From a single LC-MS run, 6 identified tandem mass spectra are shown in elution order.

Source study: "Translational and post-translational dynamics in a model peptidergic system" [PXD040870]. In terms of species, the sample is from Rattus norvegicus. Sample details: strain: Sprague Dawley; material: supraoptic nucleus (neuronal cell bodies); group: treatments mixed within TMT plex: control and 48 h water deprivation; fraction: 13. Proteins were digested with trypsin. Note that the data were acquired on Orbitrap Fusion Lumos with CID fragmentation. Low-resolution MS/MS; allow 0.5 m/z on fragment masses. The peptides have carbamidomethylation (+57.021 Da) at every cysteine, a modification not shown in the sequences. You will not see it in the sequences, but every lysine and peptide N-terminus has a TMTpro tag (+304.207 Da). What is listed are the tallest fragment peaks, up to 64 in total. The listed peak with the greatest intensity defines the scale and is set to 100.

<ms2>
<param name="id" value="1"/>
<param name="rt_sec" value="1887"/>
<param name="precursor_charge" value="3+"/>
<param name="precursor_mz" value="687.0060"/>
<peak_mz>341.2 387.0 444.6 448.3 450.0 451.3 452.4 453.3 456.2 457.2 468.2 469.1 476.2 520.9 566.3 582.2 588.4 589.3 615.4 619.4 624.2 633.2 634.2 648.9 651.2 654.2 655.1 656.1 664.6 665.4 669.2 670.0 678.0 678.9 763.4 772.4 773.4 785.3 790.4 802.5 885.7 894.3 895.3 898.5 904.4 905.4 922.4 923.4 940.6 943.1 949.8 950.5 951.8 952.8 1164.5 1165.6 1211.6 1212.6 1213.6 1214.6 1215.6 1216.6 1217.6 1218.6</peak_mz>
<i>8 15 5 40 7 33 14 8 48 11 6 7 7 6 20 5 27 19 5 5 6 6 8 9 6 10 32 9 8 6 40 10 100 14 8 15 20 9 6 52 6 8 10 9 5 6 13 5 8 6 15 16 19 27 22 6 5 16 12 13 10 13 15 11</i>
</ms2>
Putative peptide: AEEETAGGDGRPEPSPR [highly likely]
Modifications: only the fixed ones; Calculated mass: 2057.9939 Da
Fragment ions: 341.2 = y3-H2O+, 448.3 = y8++, 456.2 = y4+, 457.2 = y4+ 13C, 634.2 = b3+, 648.9 = y13++, 763.4 = b4+, 802.5 = b13++, 895.3 = y8+, 943.1 = b16++, 1164.5 = b9+, 1165.6 = b9+ 13C

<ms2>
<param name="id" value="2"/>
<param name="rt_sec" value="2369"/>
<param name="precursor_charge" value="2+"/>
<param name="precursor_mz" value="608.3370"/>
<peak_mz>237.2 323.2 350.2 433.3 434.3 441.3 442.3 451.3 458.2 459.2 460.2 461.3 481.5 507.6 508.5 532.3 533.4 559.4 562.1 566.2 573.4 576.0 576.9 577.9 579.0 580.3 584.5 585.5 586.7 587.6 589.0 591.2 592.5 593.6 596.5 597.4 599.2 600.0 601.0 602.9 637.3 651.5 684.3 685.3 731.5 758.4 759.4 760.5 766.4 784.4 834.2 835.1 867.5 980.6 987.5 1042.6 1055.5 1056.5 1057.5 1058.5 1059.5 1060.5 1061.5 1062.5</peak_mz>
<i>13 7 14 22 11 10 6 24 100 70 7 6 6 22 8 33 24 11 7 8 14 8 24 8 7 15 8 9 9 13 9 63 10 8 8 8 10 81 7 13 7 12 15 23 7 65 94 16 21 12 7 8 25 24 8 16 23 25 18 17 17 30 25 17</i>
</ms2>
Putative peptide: QVPEPGER [highly likely]
Modifications: only the fixed ones; Calculated mass: 1214.6580 Da
Fragment ions: 433.3 = b1+, 441.3 = y4-NH3+, 458.2 = y4+, 532.3 = b2+, 599.2 = precursor-H2O++, 684.3 = y6+, 758.4 = b4+, 766.4 = y7-NH3+

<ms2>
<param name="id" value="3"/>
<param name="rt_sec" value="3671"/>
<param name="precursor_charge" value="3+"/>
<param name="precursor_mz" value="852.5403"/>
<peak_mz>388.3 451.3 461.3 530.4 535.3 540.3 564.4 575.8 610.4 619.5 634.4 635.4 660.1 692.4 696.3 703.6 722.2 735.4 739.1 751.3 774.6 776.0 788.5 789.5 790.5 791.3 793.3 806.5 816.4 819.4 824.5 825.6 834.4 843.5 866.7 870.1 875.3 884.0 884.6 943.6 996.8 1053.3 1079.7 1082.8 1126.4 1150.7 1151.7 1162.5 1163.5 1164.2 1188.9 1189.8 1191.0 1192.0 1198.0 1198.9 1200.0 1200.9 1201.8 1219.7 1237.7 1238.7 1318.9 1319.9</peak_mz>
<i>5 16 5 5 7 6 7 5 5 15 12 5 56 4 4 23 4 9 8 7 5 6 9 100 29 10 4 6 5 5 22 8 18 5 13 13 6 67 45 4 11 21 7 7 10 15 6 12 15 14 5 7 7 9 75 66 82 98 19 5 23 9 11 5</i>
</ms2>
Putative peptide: SKPSAASPKPGALK [almost certain]
Modifications: only the fixed ones; Calculated mass: 2554.5953 Da
Fragment ions: 451.3 = y1+, 461.3 = b3++, 564.4 = y2+, 575.8 = b6++, 610.4 = b7-H2O++, 619.5 = b7++, 660.1 = y7++, 692.4 = y4+, 703.6 = y8++, 739.1 = y9++, 774.6 = y10++, 789.5 = y5+, 790.5 = y5+ 13C, 806.5 = b2-H2O+, 824.5 = b2+, 825.6 = b2+ 13C, 866.7 = y12++, 884.0 = b9++, 996.8 = b12++, 1053.3 = b13++, 1079.7 = b5+, 1082.8 = y13++, 1150.7 = b6+, 1151.7 = b6+ 13C, 1219.7 = b7-H2O+, 1237.7 = b7+, 1238.7 = b7+ 13C, 1318.9 = y7+, 1319.9 = y7+ 13C

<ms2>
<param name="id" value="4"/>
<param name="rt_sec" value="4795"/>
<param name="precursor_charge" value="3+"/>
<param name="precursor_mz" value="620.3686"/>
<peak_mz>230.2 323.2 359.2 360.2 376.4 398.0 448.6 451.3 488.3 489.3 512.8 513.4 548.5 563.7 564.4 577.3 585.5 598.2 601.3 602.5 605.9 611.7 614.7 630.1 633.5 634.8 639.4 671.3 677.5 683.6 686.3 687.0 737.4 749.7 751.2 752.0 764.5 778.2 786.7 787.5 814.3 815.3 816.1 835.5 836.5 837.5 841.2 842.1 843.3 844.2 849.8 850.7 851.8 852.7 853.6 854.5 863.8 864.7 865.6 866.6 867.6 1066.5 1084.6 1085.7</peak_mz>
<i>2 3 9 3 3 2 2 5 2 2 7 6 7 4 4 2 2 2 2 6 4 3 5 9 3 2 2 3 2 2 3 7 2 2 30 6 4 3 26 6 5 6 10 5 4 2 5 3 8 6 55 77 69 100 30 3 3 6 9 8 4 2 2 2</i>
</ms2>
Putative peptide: GKTEAYLEAIR [almost certain]
Modifications: only the fixed ones; Calculated mass: 1858.0809 Da
Fragment ions: 359.2 = y3+, 360.2 = y3+ 13C, 548.5 = b5++, 601.3 = y5+, 630.1 = b6++, 751.2 = b8++, 764.5 = y6+, 786.7 = b9++, 835.5 = y7+, 843.3 = b10++

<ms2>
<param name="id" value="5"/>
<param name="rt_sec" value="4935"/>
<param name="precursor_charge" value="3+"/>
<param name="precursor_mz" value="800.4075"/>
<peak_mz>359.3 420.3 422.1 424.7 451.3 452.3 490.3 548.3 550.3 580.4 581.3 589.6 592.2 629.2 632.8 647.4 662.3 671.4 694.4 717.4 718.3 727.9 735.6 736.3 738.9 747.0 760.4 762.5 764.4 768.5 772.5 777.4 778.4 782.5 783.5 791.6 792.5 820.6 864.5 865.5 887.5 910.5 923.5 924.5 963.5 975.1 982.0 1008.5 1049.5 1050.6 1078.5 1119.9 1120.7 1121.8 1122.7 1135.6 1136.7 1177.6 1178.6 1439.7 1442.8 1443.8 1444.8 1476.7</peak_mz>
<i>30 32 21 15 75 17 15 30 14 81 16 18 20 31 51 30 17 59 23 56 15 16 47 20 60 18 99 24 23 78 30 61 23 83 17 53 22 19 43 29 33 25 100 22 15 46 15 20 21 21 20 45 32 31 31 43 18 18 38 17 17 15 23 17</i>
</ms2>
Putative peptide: DQVIYPDSVDDMHEK [almost certain]
Modifications: only the fixed ones; Calculated mass: 2398.1972 Da
Fragment ions: 359.3 = y3++, 420.3 = b1+, 424.7 = y4++, 451.3 = y1+, 452.3 = y1+ 13C, 548.3 = b2+, 580.4 = y2+, 581.3 = y2+ 13C, 589.6 = y7++, 632.8 = y8++, 647.4 = b3+, 717.4 = y3+, 718.3 = y3+ 13C, 738.9 = y10++, 760.4 = b4+, 820.6 = y11++, 910.5 = b13++, 923.5 = b5+, 924.5 = b5+ 13C, 963.5 = y5+, 975.1 = b14++, 1078.5 = y6+, 1135.6 = b7+, 1136.7 = b7+ 13C, 1177.6 = y7+, 1476.7 = y10+

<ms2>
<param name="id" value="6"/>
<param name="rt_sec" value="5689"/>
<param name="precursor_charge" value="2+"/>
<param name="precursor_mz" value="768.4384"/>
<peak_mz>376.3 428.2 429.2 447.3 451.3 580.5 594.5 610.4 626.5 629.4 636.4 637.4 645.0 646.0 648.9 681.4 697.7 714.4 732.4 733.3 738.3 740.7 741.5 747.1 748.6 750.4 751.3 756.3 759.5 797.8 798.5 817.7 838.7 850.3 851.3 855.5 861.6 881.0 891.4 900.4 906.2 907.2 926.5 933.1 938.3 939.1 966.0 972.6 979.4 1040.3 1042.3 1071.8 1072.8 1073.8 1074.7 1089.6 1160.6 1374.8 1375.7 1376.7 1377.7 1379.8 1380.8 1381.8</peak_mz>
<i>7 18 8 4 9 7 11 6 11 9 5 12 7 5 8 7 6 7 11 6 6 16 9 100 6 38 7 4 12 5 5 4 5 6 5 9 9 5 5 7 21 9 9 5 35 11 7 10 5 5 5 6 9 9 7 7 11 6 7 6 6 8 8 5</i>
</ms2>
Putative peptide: AAYAGPLVWGAR [highly likely]
Modifications: only the fixed ones; Calculated mass: 1534.8581 Da
Fragment ions: 376.3 = b1+, 428.2 = y8++, 447.3 = b2+, 610.4 = b3+, 681.4 = b4+, 738.3 = b5+, 759.5 = precursor-H2O++, 798.5 = y7+, 855.5 = y8+, 926.5 = y9+, 1089.6 = y10+, 1160.6 = y11+